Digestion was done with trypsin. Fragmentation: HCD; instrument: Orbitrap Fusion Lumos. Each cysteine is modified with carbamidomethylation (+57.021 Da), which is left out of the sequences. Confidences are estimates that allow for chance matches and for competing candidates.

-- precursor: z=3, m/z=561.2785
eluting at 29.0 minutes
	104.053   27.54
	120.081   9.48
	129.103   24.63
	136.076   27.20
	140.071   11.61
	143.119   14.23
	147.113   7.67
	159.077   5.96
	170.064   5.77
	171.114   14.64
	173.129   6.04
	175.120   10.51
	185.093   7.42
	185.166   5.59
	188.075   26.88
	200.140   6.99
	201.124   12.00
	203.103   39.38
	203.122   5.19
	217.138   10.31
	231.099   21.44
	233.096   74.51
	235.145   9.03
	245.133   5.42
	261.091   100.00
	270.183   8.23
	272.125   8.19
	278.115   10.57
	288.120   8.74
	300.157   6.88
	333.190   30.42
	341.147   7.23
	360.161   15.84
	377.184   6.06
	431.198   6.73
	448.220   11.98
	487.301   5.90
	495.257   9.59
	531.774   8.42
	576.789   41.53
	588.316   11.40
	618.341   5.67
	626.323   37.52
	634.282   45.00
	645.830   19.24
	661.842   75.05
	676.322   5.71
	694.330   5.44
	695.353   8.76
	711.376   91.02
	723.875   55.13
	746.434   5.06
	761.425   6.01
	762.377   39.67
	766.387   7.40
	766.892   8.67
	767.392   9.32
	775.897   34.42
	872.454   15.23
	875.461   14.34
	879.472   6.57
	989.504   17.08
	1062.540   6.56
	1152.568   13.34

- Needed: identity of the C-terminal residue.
  Arginine, R.

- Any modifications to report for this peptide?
  No, nothing to report.

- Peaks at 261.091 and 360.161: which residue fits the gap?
  A gap of 99.070 fits valine (V), residue mass 99.068.

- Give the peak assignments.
  y1 +R 175.120
y3 +TG 333.190
y4 +D 448.220
y6 +GE 634.282
y7 +K 762.377
y8 +I 875.461
y9 +N 989.504
y9++ 495.257
y10 +Y 1152.568
y10++ 576.789
y11++ +V 626.323
y12++ +A 661.842
y13++ +V 711.376
y14++ +E 775.897
b2 +ME 261.091
b3 +V 360.161
b4 +A 431.198
y14-H2O++ 766.892
a2 233.096
internal VA-CO 143.119
internal TG 159.077
internal VA 171.114
internal VAV 270.183
internal YN 278.115
internal EVA 300.157
internal VYN 377.184
imm M 104.053
imm Y 136.076
y14-H2O++ 13C 767.392

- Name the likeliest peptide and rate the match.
  MEVAVYNIKGEDTGR, 99%

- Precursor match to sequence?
  Calc. m/z 561.2786, error -0.3 ppm.

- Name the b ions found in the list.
  b2, b3 and b4.

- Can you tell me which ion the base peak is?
  The ion at m/z 261.091 is b2, corresponding to the first 2 residues (ME), charge 1+.

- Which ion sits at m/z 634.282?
  Ion y6 is the peak at m/z 634.282: the last 6 residues (GEDTGR), charge 1+.